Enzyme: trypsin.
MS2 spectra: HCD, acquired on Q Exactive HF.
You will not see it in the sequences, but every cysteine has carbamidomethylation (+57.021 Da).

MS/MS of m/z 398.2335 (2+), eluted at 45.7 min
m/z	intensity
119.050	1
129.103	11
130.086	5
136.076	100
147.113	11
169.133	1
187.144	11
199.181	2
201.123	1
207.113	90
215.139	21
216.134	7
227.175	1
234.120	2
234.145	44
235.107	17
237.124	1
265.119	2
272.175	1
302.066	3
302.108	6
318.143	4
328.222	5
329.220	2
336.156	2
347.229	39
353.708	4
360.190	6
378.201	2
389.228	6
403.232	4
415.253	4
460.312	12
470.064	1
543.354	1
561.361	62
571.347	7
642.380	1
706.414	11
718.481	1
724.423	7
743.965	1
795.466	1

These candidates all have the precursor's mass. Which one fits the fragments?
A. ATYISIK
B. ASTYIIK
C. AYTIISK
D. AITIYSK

It's C: AYTIISK. The matched b and y ions number 5 for A, 2 for B, 8 for C and 3 for D.

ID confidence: high, 99%
Peak annotations: 136.076 [Y immonium]; 207.113 [a2]; 561.361 [y5]; 234.145 [y2]; 347.229 [y3]; 215.139 [internal TI]; 235.107 [b2]; 460.312 [y4]; 706.414 [y6-H2O]; 129.103 [y1-H2O]; 187.144 [internal TI-CO]; 147.113 [y1]; 724.423 [y6]; 216.134 [y2-H2O]; 389.228 [p-H2O 2+]; 360.190 [internal YTI-H2O]; 130.086 [y1-NH3]; 328.222 [internal TII]; 353.708 [y6-H2O 2+]; 415.253 [internal TIIS]; 318.143 [b3-H2O]; 329.220 [y3-H2O]; 336.156 [b3]; 265.119 [internal YT]; 199.181 [internal II-CO]; 378.201 [internal YTI]; 272.175 [y5-H2O 2+]; 543.354 [y5-H2O]; 795.466 [p]; 201.123 [internal IS]; 237.124 [internal YT-CO]; 227.175 [internal II]